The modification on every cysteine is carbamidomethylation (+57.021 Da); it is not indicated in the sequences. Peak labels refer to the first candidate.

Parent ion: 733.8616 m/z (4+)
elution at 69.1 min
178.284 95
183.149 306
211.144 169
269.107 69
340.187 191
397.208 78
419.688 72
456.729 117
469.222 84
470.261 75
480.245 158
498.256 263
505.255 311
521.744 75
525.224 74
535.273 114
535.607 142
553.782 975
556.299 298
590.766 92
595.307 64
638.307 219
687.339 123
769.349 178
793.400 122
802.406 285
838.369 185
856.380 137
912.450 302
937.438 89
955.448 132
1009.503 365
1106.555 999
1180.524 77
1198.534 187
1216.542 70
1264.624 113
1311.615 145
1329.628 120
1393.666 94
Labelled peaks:
556.30  y4
687.34  y5 +M
912.45  y7 +PQ
456.73  y7++
1009.50  y8 +P
505.26  y8++
1106.56  y9 +P
553.78  y9++
1264.62  y11 +GT
1393.67  y12 +E
802.41  y14++ +PI
535.27  y14+++
269.11  b2 +MH
525.22  b5 +AGQ
638.31  b6 +L
769.35  b7 +M
856.38  b8 +S
955.45  b9 +V
521.74  b10++ +S
1216.54  b12 +SS
1329.63  b13 +L
793.40  y14-H2O++
838.37  b8-H2O
419.69  b8-H2O++
937.44  b9-H2O
469.22  b9-H2O++
1198.53  b12-H2O
1311.62  b13-H2O
183.15  LP-CO internal
211.14  LP internal
340.19  PIE internal
397.21  PIEG internal
498.26  PIEGT internal
595.31  PIEGTP internal
535.61  y14+++ isotope
Match: MHAGQLMSVSSSLPIEGTPPPQMPHFR, firm, 99%
Modified residues: none; Theoretical neutral mass: 2931.4194 Da; Mass error: -0.7 ppm; Intensity explained: 94%; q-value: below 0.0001; Precursor neutral mass: 2931.417 Da

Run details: Taxon: Homo sapiens. Sample details: strain: U2OS; material: cells; genotype: overexpression of TMEM55B-GFP; extract: GFP immunoprecipitation, gel bands. Proteolysis: trypsin. Spectra were acquired by HCD fragmentation; the instrument was Orbitrap Fusion Lumos.